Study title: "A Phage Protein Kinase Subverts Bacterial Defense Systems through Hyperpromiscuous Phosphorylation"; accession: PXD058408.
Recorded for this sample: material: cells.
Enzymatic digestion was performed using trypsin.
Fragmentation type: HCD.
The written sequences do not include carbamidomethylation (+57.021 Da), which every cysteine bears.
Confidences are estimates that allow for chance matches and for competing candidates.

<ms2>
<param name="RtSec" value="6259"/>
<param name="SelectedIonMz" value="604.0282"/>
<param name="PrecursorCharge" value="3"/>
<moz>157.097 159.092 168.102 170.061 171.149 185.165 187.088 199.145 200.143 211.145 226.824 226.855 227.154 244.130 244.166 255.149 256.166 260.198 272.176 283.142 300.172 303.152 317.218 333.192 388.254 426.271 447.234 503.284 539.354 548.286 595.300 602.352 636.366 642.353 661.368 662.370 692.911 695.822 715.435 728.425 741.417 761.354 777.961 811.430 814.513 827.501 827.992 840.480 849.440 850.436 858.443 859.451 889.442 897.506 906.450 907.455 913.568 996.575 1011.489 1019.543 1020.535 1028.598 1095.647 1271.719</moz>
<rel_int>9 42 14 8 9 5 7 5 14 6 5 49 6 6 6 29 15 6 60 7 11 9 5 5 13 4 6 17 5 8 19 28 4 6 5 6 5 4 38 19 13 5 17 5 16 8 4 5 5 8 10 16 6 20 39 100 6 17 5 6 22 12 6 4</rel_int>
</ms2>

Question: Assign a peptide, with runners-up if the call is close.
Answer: GVVVAIDKDVVLVDAGLK
Match probability: 0.99

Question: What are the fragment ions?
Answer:
ion	m/z
y2	260.20
y3	317.22
y4	388.25
y5	503.28
y6	602.35
y7	715.44
y8	814.51
y9	913.57
y10	1028.60
y12	1271.72
y12²⁺	636.37
y13²⁺	692.91
y14²⁺	728.43
y15²⁺	777.96
y16²⁺	827.50
b2	157.10
b3	256.17
b5	426.27
b6	539.35
b9	897.51
b10	996.58
b11	1095.65
Further peaks fit a co-eluting peptide: WLGGMLTNWK [z=2] - b2 300.17, y2 333.19, y3 447.23, y4 548.29, y5 661.37, y8 906.45, y9 1019.54